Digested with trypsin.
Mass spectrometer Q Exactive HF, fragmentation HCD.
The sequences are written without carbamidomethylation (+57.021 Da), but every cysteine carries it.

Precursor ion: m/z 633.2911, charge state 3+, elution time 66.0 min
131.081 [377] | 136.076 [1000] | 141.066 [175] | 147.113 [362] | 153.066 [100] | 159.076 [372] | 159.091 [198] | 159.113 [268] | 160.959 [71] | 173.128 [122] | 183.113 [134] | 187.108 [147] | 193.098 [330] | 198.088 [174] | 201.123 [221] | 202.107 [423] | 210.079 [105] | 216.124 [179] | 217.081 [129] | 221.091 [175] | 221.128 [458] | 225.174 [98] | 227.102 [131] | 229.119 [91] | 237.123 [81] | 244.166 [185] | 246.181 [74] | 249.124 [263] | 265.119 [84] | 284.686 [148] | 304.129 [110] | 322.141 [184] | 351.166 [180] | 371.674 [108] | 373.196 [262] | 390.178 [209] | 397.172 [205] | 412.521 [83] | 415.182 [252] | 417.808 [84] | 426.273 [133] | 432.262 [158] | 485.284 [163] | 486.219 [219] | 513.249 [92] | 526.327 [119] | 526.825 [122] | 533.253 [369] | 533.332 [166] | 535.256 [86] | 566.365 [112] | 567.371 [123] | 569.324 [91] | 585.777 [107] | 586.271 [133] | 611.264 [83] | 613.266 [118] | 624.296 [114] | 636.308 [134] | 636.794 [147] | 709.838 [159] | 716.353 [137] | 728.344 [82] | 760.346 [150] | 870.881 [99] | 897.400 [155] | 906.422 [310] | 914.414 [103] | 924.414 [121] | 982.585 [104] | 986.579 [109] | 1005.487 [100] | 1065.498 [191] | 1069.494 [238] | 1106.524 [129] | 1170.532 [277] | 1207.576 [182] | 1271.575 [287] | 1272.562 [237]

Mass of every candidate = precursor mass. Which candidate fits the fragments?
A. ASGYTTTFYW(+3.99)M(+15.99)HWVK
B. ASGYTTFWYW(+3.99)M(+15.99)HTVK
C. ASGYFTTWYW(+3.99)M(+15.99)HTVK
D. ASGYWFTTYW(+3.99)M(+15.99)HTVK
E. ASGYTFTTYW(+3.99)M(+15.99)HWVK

Which one? E, ASGYTFTTYW(+3.99)M(+15.99)HWVK. For the b and y ions, the match counts are 11 for A, 8 for B, 9 for C, 5 for D and 15 for E.

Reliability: 90%
Annotated peaks:
136.076,Y immonium
131.081,a2
159.076,b2
147.113,y1
906.422,y6
1271.575,y9
1170.532,y8
1069.494,y7
159.091,W immonium
322.141,int(GYT)
141.066,b2-18
198.088,b3-18
709.838,y10^2+
432.262,y3
760.346,y11^2+
716.353,y5
636.308,y9^2+
304.129,int(GYT-18)
585.777,y8^2+
569.324,y4
535.256,y7^2+
246.181,y2